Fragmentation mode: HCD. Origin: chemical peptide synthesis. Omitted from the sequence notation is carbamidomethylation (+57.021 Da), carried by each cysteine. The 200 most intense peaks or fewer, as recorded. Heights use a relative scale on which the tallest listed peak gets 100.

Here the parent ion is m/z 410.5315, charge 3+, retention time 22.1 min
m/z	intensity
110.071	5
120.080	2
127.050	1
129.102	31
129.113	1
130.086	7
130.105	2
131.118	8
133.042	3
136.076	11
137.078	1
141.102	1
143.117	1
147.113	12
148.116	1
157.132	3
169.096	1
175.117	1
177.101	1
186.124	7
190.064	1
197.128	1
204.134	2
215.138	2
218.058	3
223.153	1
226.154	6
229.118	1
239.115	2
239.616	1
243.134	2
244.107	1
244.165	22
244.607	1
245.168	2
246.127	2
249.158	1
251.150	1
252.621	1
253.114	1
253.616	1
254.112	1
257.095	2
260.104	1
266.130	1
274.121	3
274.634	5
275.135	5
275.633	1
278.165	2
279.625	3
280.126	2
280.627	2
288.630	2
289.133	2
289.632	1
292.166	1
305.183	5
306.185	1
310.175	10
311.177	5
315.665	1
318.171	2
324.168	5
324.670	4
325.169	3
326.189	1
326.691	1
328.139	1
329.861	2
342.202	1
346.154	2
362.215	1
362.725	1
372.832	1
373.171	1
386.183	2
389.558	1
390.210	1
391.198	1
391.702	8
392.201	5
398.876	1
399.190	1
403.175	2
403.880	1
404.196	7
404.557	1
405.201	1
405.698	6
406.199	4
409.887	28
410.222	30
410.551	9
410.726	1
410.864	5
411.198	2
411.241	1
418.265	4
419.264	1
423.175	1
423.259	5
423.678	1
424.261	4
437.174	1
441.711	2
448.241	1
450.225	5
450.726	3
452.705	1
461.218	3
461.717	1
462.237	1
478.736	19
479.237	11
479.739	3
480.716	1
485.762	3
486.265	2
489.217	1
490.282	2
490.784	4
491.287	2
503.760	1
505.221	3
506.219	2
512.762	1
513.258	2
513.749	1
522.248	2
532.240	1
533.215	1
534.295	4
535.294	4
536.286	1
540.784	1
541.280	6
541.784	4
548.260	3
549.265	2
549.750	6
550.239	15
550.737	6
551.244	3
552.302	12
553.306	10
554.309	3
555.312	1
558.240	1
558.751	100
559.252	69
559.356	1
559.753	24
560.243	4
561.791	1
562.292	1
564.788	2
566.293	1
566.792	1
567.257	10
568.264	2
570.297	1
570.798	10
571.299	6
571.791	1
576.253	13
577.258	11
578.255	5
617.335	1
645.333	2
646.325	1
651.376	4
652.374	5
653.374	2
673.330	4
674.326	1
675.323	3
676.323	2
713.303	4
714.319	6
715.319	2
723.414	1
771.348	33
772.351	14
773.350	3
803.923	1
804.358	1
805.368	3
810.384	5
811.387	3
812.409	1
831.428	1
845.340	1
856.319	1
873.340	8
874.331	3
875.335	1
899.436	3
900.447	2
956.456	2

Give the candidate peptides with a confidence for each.
LCGKGFYCPK (very high, 99%)

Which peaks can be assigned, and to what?
147.113 is y1; 244.165 is y2; 404.196 is y3; 567.257 is y4; 714.319 is y5; 771.348 is y6; 386.183 is y6++; 899.436 is y7; 450.225 is y7++; 956.456 is y8; 478.736 is y8++; 558.751 is y9++; 274.121 is b2; 129.102 is y1-H2O; 130.086 is y1-NH3; 226.154 is y2-H2O; 441.711 is y7-NH3++; 246.127 is a2; 186.124 is internal GK; 190.064 is internal CG-CO; 218.058 is internal CG; 346.154 is internal CGK; 390.210 is internal GKGF; 403.175 is internal CGKG; 120.080 is imm. F; 133.042 is imm. C(cam); 136.076 is imm. Y; 130.105 is y1-H2O 13C; 137.078 is imm. Y 13C; 148.116 is y1 13C; 245.168 is y2 13C; 405.201 is y3 13C; 450.726 is y7++ 13C; 479.237 is y8++ 13C; 479.739 is y8++ 13C2; 559.252 is y9++ 13C; 559.753 is y9++ 13C2; 568.264 is y4 13C; 715.319 is y5 13C; 772.351 is y6 13C; 773.350 is y6 13C2; 900.447 is y7 13C

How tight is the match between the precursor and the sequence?
Error -0.5 ppm vs. calculated m/z 410.5317.

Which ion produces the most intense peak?
The peak at m/z 558.751 belongs to y9++, i.e. the last 9 residues (CGKGFYCPK), charge 2+.

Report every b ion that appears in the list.
b2.

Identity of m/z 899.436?
What appears at m/z 899.436 is y7, namely the last 7 residues (KGFYCPK), charge 1+.